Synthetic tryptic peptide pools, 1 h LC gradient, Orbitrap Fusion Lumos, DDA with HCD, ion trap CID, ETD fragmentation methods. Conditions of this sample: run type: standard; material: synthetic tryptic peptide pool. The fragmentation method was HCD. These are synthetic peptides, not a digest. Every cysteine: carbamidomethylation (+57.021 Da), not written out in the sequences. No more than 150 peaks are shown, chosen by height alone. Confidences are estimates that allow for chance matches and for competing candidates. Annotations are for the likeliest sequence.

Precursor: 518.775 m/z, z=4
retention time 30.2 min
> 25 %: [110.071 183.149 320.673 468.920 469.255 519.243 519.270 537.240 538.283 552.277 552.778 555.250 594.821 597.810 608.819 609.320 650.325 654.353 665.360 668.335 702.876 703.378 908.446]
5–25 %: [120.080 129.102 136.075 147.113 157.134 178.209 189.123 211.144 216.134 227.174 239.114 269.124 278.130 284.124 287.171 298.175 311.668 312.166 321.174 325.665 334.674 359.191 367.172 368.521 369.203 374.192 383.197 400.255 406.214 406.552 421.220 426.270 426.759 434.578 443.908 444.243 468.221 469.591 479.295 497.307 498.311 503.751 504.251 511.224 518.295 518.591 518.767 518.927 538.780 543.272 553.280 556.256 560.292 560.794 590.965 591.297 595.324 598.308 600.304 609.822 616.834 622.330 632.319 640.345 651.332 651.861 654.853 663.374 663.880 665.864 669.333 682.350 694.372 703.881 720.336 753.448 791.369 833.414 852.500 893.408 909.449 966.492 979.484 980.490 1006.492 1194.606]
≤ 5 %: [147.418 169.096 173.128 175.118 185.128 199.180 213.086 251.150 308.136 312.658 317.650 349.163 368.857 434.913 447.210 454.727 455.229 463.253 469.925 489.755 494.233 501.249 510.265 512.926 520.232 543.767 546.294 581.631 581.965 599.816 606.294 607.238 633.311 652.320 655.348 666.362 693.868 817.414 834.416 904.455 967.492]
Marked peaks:
y2+	189.123
y6+	682.350
y8+	908.446
y8++	454.727
y9+	979.484
y11+	1194.606
y11++	597.810
y12++	654.353
y13++	702.876
y13+++	468.920
b3+	367.172
b4+	468.221
b5+	555.250
b5++	278.130
b6+	668.335
b6++	334.674
b7++	383.197
b15++	817.414
b16+++	590.965
y13-H2O++	693.868
y13-NH3++	694.372
b2-NH3+	213.086
b3-H2O+	349.163
b5-H2O+	537.240
b5-H2O++	269.124
b6-H2O+	650.325
b6-H2O++	325.665
b7-H2O++	374.192
a6+	640.345
precursor++++	518.767
int(AP)	169.096
int(LP-CO)	183.149
int(LL-CO)	199.180
int(LP)	211.144
int(SK)	216.134
int(LL)	227.174
int(HT)	239.114
int(HL)	251.150
int(SKA)	287.171
int(SLP)	298.175
int(LSKA)	400.255
int(PLSK)	426.270
int(NEHL)	494.233
int(PLSKA)	497.307
int(PENEH)	607.238
int(PENEHL)	720.336
immonium H	110.071
y8++ isotope	455.229
y13+++ isotope	469.255
y13+++ 2nd isotope	469.591
y13+++ 3rd isotope	469.925
int(PLSKA) isotope	498.311
b5+ isotope	556.256
b16+++ isotope	591.297
y11++ isotope	598.308
b6-H2O+ isotope	651.332
y12++ isotope	654.853
y12++ 2nd isotope	655.348
b6+ isotope	669.333
y13++ isotope	703.378
y13++ 2nd isotope	703.881
y8+ isotope	909.449
y9+ isotope	980.490
Match: TQHTSLPLSKAPENEHLLG
Assignment confidence: 0.99
Formula: C90H146N26O30 | Theoretical neutral mass: 2071.0698 Da | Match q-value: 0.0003 | Cleavage: one end was not made by the enzyme